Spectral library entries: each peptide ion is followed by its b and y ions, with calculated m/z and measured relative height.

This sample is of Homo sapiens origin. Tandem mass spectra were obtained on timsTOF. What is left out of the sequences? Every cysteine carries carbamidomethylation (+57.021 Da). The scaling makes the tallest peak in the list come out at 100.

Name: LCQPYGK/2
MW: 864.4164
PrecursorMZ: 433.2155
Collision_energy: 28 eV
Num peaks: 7
274.122 78 b2
367.198 84 y3
402.181 40 b3
464.250 81 y4
499.233 100 b4
592.309 71 y5
752.340 25 y6

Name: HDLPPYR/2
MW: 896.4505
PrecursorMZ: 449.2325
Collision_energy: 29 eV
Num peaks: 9
253.093 62 b2
338.182 55 y2
366.177 65 b3
435.235 54 y3
463.230 46 b4
532.288 56 y4
560.283 46 b5
645.372 100 y5
760.399 75 y6

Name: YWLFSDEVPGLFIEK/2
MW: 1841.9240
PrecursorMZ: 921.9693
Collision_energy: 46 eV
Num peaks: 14
350.150 43 b2
463.234 36 b3
536.308 48 y4
610.302 10 b4
649.392 20 y5
697.334 19 b5
706.413 22 y6
803.466 100 y7
902.535 20 y8
1031.577 8 y9
1146.604 25 y10
1233.636 18 y11
1307.631 28 b11
1380.705 22 y12

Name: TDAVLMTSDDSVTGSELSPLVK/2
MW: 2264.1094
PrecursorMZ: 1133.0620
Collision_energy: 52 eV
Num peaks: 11
387.187 63 b4
456.318 62 y4
500.271 67 b5
543.350 78 y5
631.312 43 b6
656.434 71 y6
732.360 43 b7
929.530 7 y9
1030.578 54 y10
1049.446 100 b10
1216.678 65 y12

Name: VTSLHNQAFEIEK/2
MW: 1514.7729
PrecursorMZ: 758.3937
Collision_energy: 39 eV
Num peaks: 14
389.239 99 y3
401.239 46 b4
518.282 32 y4
652.341 41 b6
665.350 55 y5
736.388 25 y6
780.400 25 b7
864.446 45 y7
978.489 100 y8
998.505 49 b9
1115.548 47 y9
1127.548 40 b10
1228.632 35 y10
1369.675 34 b12

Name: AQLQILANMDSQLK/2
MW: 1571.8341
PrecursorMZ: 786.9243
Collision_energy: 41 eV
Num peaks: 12
200.103 71 b2
441.246 100 b4
554.330 75 b5
590.314 49 y5
667.414 58 b6
721.355 36 y6
835.398 37 y7
906.435 51 y8
1019.519 54 y9
1132.603 35 y10
1260.662 32 y11
1373.746 44 y12